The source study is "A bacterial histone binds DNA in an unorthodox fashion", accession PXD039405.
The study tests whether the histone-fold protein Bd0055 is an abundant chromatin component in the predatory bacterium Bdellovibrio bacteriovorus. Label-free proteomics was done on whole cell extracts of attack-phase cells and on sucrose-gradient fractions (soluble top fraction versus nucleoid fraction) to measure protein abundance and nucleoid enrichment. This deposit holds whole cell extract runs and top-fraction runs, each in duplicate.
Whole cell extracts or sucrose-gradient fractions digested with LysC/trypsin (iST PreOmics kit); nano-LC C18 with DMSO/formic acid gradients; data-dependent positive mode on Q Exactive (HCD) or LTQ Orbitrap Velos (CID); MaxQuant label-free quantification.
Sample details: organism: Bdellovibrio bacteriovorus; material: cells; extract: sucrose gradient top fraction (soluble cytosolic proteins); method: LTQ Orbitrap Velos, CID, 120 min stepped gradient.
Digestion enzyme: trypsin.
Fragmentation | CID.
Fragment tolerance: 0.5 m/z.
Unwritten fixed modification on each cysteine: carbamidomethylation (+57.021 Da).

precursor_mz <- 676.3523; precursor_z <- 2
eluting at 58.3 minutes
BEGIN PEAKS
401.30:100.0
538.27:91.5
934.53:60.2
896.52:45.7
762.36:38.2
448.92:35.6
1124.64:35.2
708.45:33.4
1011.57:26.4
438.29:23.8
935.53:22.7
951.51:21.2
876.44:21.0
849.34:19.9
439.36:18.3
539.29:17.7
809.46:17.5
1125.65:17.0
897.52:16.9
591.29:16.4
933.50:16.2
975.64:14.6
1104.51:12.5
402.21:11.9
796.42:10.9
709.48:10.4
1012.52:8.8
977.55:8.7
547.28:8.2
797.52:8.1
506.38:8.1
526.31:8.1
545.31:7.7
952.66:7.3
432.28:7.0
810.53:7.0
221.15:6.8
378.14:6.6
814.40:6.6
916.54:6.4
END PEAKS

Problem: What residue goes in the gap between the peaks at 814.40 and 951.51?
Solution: Taking the difference yields 137.11, in agreement with histidine (H), residue mass 137.06.

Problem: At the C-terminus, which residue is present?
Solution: That is arginine (R).

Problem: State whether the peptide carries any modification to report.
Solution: No, none.

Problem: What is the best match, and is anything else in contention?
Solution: QVLDSTGIHPER
Posterior probability: 0.99

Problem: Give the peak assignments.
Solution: 401.30 [y3]; 402.21 [y3 isotope]; 438.29 [b4-H2O]; 448.92 [y8++]; 506.38 [y9++]; 526.31 [b5-NH3]; 538.27 [y4]; 539.29 [y4 isotope]; 708.45 [y6]; 709.48 [y6 isotope]; 796.42 [b8-H2O]; 809.46 [y7]; 810.53 [y7 isotope]; 814.40 [b8]; 896.52 [y8]; 897.52 [y8 isotope]; 933.50 [b9-H2O]; 934.53 [b9-NH3]; 935.53 [b9-NH3 isotope]; 951.51 [b9]; 952.66 [b9 isotope]; 1011.57 [y9]; 1012.52 [y9 isotope]; 1124.64 [y10]; 1125.65 [y10 isotope]